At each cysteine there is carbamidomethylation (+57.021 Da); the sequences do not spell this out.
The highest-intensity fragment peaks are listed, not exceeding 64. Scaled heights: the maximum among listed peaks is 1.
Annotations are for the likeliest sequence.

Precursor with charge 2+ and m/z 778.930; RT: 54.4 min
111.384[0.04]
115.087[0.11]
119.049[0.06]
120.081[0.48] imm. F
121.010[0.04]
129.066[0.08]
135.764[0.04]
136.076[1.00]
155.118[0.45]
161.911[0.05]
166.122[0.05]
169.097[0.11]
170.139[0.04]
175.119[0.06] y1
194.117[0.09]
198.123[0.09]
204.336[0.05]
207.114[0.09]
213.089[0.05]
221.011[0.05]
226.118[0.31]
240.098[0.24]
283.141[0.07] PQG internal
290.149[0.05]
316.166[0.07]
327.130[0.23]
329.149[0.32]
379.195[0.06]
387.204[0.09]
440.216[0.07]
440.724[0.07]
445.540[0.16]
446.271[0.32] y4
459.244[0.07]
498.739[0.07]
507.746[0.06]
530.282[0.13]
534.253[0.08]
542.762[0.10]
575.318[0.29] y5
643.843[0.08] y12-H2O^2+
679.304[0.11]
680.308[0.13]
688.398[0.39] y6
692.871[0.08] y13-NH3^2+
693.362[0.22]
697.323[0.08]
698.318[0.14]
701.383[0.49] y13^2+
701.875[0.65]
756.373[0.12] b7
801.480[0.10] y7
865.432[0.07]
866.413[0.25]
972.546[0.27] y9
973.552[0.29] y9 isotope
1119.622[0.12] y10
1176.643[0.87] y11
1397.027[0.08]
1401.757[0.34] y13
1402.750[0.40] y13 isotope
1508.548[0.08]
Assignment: (ac)-IPQGFGNLLEGLTR
Estimated confidence: 0.90
Molecular formula: C70H113N19O21
Share of listed intensity explained: 42%
Bond coverage: 9 of 13
Observed mass: 1555.845 Da

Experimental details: The biological source of the sample is Homo sapiens. Digestion: trypsin. Fragmentation mode: HCD.